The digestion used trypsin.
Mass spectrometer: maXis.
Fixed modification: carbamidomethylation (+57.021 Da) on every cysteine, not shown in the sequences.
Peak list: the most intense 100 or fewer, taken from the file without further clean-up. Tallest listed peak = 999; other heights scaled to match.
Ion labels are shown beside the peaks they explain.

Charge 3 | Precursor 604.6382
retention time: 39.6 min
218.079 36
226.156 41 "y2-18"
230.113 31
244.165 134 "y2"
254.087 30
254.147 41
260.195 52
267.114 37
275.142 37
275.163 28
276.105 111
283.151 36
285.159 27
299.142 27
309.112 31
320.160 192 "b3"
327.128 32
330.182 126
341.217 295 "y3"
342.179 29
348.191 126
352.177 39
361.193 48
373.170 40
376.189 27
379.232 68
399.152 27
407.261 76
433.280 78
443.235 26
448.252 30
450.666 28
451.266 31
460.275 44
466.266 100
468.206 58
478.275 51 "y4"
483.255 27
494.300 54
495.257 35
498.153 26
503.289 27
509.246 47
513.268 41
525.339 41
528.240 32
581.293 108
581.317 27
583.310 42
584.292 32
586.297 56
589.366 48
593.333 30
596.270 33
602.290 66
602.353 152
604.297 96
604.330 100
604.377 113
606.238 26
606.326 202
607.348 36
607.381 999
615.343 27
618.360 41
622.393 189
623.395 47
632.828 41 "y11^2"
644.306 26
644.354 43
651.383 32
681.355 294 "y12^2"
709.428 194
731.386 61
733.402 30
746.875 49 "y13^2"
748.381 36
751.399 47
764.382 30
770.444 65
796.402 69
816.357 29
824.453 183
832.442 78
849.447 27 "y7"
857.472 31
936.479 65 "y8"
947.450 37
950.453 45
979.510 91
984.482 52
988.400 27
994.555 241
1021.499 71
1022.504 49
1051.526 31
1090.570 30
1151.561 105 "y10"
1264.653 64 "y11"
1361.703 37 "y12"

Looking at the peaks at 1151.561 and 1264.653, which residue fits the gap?
Subtraction gives 113.092, which matches the residue mass of leucine or isoleucine (L/I) (113.084).

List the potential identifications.
GVYMPLTNSLEEHPPK, very strong

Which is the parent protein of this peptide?
Nuclear pore complex protein NUP1 (NUP1, Q9CAF4), residues 525 to 540 (not unique: other genes encoding it, 2).

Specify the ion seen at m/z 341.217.
m/z: 341.217 | Ion: y3 | Description: the last 3 residues (PPK), charge 1+

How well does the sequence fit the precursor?
Using the theoretical m/z of 604.6381, one obtains an error of +0.2 ppm.

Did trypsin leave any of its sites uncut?
Missed cleavages: none.